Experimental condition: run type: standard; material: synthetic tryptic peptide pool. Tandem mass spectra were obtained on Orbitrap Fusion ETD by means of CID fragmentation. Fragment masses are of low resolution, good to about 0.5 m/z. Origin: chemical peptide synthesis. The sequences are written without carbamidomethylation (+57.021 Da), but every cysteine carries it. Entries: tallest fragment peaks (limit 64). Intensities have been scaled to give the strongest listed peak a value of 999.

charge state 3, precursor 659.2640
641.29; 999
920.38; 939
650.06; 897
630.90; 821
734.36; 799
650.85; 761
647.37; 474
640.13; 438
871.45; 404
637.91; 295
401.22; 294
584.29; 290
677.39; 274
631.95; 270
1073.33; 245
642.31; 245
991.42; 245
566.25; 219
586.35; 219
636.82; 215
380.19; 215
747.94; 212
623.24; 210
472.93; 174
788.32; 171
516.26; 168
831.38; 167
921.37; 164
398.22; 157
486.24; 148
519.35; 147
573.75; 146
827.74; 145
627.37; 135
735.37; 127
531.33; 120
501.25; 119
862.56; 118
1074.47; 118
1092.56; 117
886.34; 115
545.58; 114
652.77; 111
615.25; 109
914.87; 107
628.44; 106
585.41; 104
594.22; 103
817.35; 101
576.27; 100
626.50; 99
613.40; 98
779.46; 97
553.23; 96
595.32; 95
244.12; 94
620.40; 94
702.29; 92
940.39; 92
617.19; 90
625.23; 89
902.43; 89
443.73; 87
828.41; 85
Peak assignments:
401.22,y3
516.26,y4
702.29,y5
886.34,y7
650.06,y10^2
747.94,y12^2
871.45,y14^2
914.87,y15^2
594.22,b10^2
637.91,b11^2
788.32,b13^2
779.46,b13-H2O^2
827.74,y13^2 or b14-H2O^2
Sequence: M[Oxidation]SSCPVHDCPSWDPER
P(correct): 0.99
Error: +2.2 ppm | Intensity explained: 21% | Precursor neutral mass: 1974.770 Da | Order taken from the database: S3-C4, P5-V6, H7-C9, P14-R16